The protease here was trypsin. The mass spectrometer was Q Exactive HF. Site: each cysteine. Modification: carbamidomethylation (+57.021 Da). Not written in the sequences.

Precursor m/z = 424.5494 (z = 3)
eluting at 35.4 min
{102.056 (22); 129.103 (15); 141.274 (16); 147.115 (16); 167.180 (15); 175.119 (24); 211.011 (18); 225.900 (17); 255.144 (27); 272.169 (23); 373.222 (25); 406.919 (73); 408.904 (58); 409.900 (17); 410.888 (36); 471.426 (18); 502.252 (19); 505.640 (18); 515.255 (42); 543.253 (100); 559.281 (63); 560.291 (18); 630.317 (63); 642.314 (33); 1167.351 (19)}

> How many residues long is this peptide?
11 residues long.

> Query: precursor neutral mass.
Neutral mass: 1270.626 Da; formula: (m/z − 1.00728) × 3.

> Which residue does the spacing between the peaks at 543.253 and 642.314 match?
The gap comes to 99.061. The residue that fits is valine (V), residue mass 99.068.

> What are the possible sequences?
ERQEVAGETPR (0.99)

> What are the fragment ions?
102.06  a1
175.12  y1
255.14  y2-NH3
272.17  y2
373.22  y3
515.26  a4
543.25  b4
559.28  y5
630.32  y6
642.31  b5

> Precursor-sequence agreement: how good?
Against the calculated m/z of 424.5495, the error is -0.2 ppm.

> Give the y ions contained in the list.
y1, y2, y3, y5 and y6.

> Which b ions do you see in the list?
b4 and b5.